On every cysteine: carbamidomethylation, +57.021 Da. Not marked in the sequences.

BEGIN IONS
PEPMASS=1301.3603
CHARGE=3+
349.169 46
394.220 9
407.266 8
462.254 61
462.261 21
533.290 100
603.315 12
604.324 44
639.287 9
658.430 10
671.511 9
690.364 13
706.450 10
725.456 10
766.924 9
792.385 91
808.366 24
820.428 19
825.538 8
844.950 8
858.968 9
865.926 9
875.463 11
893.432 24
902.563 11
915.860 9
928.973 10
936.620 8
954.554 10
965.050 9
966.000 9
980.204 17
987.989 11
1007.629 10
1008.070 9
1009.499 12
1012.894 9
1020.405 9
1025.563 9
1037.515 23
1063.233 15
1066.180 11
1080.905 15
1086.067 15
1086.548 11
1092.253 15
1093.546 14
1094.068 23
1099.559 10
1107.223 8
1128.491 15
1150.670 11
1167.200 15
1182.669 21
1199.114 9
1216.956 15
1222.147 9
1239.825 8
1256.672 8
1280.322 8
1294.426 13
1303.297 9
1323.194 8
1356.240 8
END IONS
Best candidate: YFSFPGELLM(+15.99)RMLQ(+0.98)MLVLPLIISSLVTGMAALDSK, 25% or YFSFPGELLM(+15.99)RMLQMLVLPLIISSLVTGMAALDSK selected as M+1, 5%
Neutral mass: 3901.059 Da
Fragment matches for the first candidate: [(349.169, "y3"), (462.254, "y4"), (533.290, "y5"), (604.324, "y6"), (792.385, "y8"), (865.926, "b14++"), (893.432, "y9"), (987.989, "b16++"), (1037.515, "b17++"), (1094.068, "b18++"), (1199.114, "b20++")]

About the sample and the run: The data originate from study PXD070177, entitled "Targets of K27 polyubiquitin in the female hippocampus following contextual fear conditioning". Sample species: Rattus norvegicus. The sample: strain: Sprague-Dawley; material: dorsal hippocampus CA1; extract: K27 polyubiquitin immunoprecipitation; sex: female. The proteins were cleaved with trypsin. MS used: Bruker Daltonics timsTOF series.